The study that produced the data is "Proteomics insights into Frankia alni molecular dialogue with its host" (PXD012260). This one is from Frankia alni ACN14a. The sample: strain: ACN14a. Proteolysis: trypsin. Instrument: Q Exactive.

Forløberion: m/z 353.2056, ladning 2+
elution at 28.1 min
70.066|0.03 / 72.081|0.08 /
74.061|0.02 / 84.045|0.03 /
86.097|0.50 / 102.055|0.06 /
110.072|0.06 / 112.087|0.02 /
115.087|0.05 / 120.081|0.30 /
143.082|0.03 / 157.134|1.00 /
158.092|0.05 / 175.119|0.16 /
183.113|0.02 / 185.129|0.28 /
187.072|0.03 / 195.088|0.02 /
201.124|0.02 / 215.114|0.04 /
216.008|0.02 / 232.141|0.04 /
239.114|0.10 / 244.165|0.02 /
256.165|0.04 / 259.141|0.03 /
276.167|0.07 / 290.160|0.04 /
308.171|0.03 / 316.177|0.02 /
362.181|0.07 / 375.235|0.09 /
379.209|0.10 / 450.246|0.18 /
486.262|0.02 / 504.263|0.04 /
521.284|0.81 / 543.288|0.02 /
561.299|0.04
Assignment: AIAAFGR 99%
Matched intensity: 81% | Bond coverage: 5 of 6 | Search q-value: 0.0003 | Organism: Frankia alni | Residues whose order the peaks leave open: A1-I2
Fragment assignments: a2 157.134, y5 521.284, Imm-L/I 86.097, Imm-F 120.081, b2 185.129, y4 450.246, y1 175.119, y3 379.209, y3-NH3 362.181, y1-NH3 158.092, int AA-CO 115.087, y2-NH3 215.114, y2 232.141, b3 256.165, int AA 143.082, Imm-R-NH3 112.087